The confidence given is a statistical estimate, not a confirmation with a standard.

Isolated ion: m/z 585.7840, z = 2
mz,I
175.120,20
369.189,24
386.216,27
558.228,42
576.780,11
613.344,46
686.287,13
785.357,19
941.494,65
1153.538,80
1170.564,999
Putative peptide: NDRGDQVPNR (prob. 0.99)
Modifications: none
Theoretical neutral mass: 1169.5537 Da
Precursor mass error: -0.3 ppm
Taxon: Mus musculus
Measured neutral mass: 1169.553 Da
Fragment assignments:
1170.564 precursor
941.494 y8
613.344 y5
558.228 b5
386.216 y3
369.189 y3-NH3
175.120 y1
785.357 b7
686.287 b6
576.780 precursor-H2O 2+

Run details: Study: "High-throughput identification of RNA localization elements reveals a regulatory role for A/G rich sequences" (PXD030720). The material is from Mus musculus. enzyme=trypsin. The instrument was Q Exactive HF. Peaks come from MaxQuant's processed lists, in which most multiply charged fragments are given as 1+.